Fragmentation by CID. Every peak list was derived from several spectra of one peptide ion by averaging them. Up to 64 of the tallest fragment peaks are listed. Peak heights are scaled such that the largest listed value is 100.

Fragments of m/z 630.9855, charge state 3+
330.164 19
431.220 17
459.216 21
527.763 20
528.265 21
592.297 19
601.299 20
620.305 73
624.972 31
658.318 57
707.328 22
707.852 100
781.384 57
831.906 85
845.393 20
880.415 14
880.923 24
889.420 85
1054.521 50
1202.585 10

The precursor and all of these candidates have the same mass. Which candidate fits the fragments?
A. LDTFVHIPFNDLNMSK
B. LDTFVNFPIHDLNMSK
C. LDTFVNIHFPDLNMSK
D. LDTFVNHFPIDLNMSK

B (LDTFVNFPIHDLNMSK). b and y ions matched in the spectrum: 8 for A, 11 for B, 9 for C and 9 for D.

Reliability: 99%
What each peak is:
b3	330.164
b4-H2O	459.216
y9++	527.763
y9++ 13C	528.265
y5	592.297
y10++	601.299
precursor-H2O+++	624.972
y11++	658.318
y6	707.328
y12++	707.852
y13++	781.384
y14++	831.906
y15-H2O++	880.415
y15-H2O++ 13C	880.923
y15++	889.420
y9	1054.521